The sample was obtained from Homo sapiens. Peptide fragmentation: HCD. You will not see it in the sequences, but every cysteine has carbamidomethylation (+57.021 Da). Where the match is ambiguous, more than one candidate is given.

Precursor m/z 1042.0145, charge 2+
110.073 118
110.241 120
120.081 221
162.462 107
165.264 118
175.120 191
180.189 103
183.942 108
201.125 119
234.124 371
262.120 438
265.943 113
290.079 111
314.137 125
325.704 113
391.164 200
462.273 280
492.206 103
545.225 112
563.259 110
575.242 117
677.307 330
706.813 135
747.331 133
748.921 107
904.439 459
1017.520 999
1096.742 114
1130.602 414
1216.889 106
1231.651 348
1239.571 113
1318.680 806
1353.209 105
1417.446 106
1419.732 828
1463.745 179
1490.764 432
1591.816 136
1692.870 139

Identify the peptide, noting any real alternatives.
NFETTATSTILNINECVR, 0.99

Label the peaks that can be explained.
- y8, 1017.52
- y12, 1419.73
- y11, 1318.68
- y7, 904.44
- b2, 262.12
- y13, 1490.76
- y9, 1130.60
- a2, 234.12
- y10, 1231.65
- y5, 677.31
- Imm-F, 120.08
- b3, 391.16
- y1, 175.12
- y15, 1692.87
- y14, 1591.82
- b7-H2O, 747.33
- b5-H2O, 575.24
- y4, 563.26
- b4, 492.21

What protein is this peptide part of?
Titin (TTN, Q8WZ42), residues 22040 to 22057.

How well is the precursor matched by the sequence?
Referenced to the computed m/z of 1042.0099, the error is +4.5 ppm.